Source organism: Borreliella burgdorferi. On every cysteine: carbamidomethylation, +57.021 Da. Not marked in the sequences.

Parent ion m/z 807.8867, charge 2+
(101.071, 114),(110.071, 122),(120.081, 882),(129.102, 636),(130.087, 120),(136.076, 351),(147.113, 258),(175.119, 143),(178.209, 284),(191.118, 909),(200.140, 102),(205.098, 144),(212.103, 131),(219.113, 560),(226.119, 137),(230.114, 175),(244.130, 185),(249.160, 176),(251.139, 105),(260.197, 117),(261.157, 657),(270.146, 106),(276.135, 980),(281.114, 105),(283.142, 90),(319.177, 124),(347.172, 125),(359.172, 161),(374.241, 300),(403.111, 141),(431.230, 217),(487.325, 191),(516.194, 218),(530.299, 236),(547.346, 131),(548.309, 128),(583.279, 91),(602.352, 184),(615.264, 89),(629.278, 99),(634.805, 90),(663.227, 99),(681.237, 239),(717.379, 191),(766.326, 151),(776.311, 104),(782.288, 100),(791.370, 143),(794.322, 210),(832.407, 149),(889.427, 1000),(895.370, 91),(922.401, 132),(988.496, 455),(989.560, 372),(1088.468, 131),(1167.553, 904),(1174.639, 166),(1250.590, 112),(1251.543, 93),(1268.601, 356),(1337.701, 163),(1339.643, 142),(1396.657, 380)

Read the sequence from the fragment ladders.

The precursor ion (m/z 807.8867, charge 2+) has a neutral mass of 1613.759 Da.

y series, C-terminal end first, starting from the mass of water plus a proton (19.018):
y1 147.113: +128.095 = K
y2 261.157: +114.044 = N
y3 374.241: +113.084 = L/I
y4 487.325: +113.084 = L/I
y5 602.352: +115.027 = D
y6 717.379: +115.027 = D
y7 832.407: +115.028 = D
y8 889.427: +57.020 = G
y9 988.496: +99.069 = V
What remains between the final y ion and the whole peptide (MH+)? 626.27 = an open gap

The steps fix [gap 626.27]VGDDDLLNK, where a mass stands for residues that they leave open. L = Leu or Ile.

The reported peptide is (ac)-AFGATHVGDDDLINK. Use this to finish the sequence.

- (ac)-AFGATH: calculated 626.281, observed 626.27
Calculated mass 1613.769 Da; observed 1613.759 Da.

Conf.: fairly high
Peak labels: 889.427 = y8; 276.135 = int FGA; 120.081 = F immonium; 261.157 = y2; 129.102 = y1-H2O; 988.496 = y9; 374.241 = y3; 147.113 = y1; 487.325 = y4; 717.379 = y6; 244.130 = y2-NH3; 602.352 = y5; 230.114 = int GAT; 832.407 = y7; 403.111 = int GDDD; 212.103 = int GAT-H2O; 110.071 = H immonium; 130.087 = y1-NH3